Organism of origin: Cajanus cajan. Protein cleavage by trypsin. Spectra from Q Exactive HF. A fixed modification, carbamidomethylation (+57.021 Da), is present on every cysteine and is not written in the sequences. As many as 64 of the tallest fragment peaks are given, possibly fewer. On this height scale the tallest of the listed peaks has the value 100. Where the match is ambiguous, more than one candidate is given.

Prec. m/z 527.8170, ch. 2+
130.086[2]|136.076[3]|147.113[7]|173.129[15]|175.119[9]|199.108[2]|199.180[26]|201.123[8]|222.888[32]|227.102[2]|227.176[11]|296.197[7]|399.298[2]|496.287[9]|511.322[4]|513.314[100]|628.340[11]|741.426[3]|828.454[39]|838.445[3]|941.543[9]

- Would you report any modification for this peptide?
  No modifications to list.

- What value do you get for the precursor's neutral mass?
  That works out to 1053.619 Da: (m/z − 1.00728) × 2.

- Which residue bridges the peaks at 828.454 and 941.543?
  Between the peaks lies a gap of 113.089, matching leucine or isoleucine (L/I), for which the residue mass is 113.084.

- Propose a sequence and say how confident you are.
  LLSIDPLQR
Certainty: 99%

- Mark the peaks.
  {"LS-CO internal": 173.13, "y1": 175.12, "a2": 199.18, "LS internal": 201.12, "b2": 227.18, "b3-H2O": 296.20, "y4-NH3": 496.29, "y4": 513.31, "y5": 628.34, "y6": 741.43, "y7": 828.45, "y8": 941.54}

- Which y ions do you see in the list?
  y1, y4, y5, y6, y7 and y8.

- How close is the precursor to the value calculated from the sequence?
  That is an error of +1.1 ppm, since the calculated m/z is 527.8164.

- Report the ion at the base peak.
  m/z 513.314 is identified as y4, representing the last 4 residues (PLQR), charge 1+.

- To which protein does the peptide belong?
  Lachrymatory-factor synthase (KK1_035621, A0A151RKB4), residues 76 to 84.